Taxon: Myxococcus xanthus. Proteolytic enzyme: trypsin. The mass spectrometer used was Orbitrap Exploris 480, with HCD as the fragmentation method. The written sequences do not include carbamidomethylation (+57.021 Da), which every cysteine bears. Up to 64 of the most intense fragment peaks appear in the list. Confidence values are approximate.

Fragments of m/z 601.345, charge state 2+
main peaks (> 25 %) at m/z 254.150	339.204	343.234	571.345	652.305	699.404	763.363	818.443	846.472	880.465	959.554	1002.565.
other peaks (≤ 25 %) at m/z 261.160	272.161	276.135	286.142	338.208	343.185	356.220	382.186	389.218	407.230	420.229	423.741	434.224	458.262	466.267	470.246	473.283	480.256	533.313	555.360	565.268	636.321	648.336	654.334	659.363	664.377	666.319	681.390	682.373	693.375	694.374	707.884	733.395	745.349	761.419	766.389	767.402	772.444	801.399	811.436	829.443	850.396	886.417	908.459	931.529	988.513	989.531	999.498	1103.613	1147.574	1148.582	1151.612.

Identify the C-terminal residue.
Residue: lysine (K).

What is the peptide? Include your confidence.
EIIFQLDPVK
Confidence in the match: 99%

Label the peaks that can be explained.
338.21 = b3-H2O, 343.23 = y3, 356.22 = b3, 389.22 = internal-IFQ, 423.74 = y7++, 458.26 = y4, 571.35 = y5, 681.39 = y6-H2O, 682.37 = y6-NH3, 699.40 = y6, 829.44 = y7-NH3, 846.47 = y7, 959.55 = y8
Probable second peptide in the scan: AIPIQMPSLSPTMTEGK, 3+, precursor 600.98. Ions: 434.22 = y4, 565.27 = y5, 763.36 = y7, 850.40 = y8, 1147.57 = y11